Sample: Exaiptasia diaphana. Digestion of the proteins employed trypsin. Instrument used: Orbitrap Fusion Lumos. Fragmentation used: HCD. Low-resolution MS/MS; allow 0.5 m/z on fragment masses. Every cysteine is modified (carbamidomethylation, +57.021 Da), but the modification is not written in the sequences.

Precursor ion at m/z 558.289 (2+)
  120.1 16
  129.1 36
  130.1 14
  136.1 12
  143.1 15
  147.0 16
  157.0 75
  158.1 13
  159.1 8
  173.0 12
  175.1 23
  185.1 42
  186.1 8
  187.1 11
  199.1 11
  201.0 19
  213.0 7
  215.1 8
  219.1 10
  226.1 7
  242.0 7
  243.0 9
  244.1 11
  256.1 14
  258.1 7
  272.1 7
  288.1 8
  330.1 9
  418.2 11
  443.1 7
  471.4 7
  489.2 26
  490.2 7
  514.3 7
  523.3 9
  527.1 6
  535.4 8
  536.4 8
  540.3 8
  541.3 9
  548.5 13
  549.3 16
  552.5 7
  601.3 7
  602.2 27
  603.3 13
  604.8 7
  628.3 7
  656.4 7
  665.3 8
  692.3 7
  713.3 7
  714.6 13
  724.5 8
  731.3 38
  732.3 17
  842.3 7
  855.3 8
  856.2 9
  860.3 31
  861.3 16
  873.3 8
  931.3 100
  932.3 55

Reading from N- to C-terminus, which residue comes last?
Residue: arginine (R).

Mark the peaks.
175.1  y1
418.2  y3
489.2  y4
602.2  y5
731.3  y6
860.3  y7
931.3  y8
185.1  b2
256.1  b3
514.3  b5
713.3  y6-H2O
842.3  y7-H2O
157.0  a2
549.3  precursor-H2O++
490.2  y4 isotope
603.3  y5 isotope
732.3  y6 isotope
861.3  y7 isotope
932.3  y8 isotope

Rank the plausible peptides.
AIAEELANER (98%)

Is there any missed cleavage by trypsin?
No missed sites.

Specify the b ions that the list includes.
b2, b3 and b5.

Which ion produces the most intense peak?
The peak at m/z 931.3 is y8: the last 8 residues (AEELANER), charge 1+.

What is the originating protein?
Hcy-binding domain-containing protein (A0A913WPH0), residues 307 to 316; it is shared, with other genes numbering 1.